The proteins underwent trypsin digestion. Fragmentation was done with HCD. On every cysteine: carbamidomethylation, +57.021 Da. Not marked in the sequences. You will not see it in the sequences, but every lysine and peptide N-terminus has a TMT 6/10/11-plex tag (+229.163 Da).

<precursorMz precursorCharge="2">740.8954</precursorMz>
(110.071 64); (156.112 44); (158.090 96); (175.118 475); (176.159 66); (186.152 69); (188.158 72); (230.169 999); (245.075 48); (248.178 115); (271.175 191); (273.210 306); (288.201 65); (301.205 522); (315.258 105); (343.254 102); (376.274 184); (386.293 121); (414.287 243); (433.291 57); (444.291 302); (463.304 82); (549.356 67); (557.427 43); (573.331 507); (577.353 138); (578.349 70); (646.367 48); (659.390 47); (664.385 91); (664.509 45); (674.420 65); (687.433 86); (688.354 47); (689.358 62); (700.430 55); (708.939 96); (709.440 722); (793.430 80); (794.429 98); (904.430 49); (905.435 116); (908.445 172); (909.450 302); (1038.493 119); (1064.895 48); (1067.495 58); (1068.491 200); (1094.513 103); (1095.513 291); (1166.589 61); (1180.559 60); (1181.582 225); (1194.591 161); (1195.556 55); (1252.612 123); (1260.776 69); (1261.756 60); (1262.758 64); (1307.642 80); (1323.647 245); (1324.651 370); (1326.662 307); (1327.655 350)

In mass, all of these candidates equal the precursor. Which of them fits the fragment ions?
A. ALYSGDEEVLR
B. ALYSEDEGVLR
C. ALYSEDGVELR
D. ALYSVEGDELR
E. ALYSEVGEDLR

B fits best.

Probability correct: 99%
Ions assigned: 175.118 y1 | 288.201 y2 | 444.291 y4 | 573.331 y5 | 688.354 y6 | 904.430 y8 | 1067.495 y9 | 1180.559 y10 | 301.205 b1 | 414.287 b2 | 577.353 b3 | 664.385 b4 | 793.430 b5 | 908.445 b6 | 1094.513 b8 | 158.090 y1-17 | 271.175 y2-17 | 646.367 b4-18 | 273.210 a1 | 386.293 a2 | 549.356 a3 | 230.169 cleaved tag